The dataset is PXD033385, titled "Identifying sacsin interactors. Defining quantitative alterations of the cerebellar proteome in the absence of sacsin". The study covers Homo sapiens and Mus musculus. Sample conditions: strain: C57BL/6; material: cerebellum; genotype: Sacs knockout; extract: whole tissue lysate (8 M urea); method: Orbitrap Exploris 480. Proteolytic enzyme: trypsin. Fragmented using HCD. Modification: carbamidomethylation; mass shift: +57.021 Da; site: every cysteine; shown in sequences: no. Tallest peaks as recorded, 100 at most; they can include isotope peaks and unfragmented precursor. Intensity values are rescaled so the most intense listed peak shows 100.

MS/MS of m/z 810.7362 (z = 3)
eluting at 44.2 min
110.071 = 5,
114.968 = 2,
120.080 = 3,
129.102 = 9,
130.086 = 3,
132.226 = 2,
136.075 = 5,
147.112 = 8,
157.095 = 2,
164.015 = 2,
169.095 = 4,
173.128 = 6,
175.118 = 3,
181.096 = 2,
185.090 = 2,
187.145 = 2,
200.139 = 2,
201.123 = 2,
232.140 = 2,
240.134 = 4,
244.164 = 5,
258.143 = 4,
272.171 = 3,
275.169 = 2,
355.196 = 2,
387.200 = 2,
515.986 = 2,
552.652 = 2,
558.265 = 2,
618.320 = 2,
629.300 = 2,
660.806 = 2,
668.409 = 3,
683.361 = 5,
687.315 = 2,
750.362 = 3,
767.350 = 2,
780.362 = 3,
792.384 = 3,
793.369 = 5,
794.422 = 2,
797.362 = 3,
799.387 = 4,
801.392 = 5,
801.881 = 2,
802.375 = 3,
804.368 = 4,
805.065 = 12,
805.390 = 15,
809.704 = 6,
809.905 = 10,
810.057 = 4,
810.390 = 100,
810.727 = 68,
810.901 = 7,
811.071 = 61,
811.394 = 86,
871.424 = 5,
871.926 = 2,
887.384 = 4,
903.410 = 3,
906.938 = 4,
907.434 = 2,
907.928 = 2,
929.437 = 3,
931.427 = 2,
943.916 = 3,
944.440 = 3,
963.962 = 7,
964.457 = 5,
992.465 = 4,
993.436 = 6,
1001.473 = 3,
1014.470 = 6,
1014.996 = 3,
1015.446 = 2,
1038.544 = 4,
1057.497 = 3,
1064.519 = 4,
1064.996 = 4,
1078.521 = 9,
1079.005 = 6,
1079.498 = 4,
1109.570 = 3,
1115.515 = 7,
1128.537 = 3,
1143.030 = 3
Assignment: RLCQENQWLRDELANTQQK (firm)
Modified residues: only the fixed ones
Monoisotopic mass: 2429.1870 Da
Intensity explained: 17%
Bonds covered: 10 of 18
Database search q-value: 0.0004
Precursor neutral mass: 2429.187 Da
Labelled peaks: 805.07 [precursor-17^3] | 129.10 [y(1)-18] | 1078.52 [b(17)^2] | 147.11 [y(1)] | 1115.52 [b(8)] | 963.96 [b(15)^2] | 1014.47 [b(16)^2] | 964.46 [b(15)^2 M+1] | 871.42 [b(13)^2] | 906.94 [b(14)^2] | 258.14 [y(2)-17] | 992.47 [y(16)-17^2] | 130.09 [y(1)-17] | 750.36 [b(11)^2] | 1128.54 [y(18)-18^2] | 929.44 [b(7)] | 907.43 [b(14)^2 M+1] | 618.32 [y(5)] | 907.93 [b(14)^2 M+2] | 558.27 [b(8)^2] | 871.93 [b(13)^2 M+1] | 687.32 [b(5)] | 275.17 [y(2)]